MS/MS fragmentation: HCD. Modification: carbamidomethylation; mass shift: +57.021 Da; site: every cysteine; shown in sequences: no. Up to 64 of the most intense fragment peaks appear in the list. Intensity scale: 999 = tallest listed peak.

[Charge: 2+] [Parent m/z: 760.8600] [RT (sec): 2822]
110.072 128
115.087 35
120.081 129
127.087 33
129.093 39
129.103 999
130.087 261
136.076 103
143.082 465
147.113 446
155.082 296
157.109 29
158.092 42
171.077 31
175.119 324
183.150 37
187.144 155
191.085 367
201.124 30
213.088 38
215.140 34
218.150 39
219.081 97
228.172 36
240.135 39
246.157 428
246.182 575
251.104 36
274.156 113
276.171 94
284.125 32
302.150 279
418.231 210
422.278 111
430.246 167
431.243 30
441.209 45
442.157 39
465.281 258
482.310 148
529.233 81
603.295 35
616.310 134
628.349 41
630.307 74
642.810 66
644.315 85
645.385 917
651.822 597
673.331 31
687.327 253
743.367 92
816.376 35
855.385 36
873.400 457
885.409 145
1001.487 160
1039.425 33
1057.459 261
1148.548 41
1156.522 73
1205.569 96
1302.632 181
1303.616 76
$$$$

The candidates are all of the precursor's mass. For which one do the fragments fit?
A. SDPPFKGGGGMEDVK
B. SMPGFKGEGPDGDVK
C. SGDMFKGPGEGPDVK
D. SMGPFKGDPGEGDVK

The peptide is SMPGFKGEGPDGDVK (B). Counting the matched b and y ions gives 2 for A, 14 for B, 3 for C and 10 for D.

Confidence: confident, 99%
Annotation:
  120.08 imm F
  129.10 y1-H2O
  130.09 y1-NH3
  147.11 y1
  191.09 a2
  219.08 b2
  228.17 y2-H2O
  246.18 y2
  284.13 internal EGP
  302.15 internal PGF
  418.23 y4
  430.25 internal PGFK
  603.30 y12²⁺
  616.31 internal PGFKGE
  630.31 y6
  642.81 y13-H2O²⁺
  651.82 y13²⁺
  687.33 y7
  816.38 y8
  855.39 y9-H2O
  873.40 y9
  1001.49 y10
  1148.55 y11
  1205.57 y12
  1302.63 y13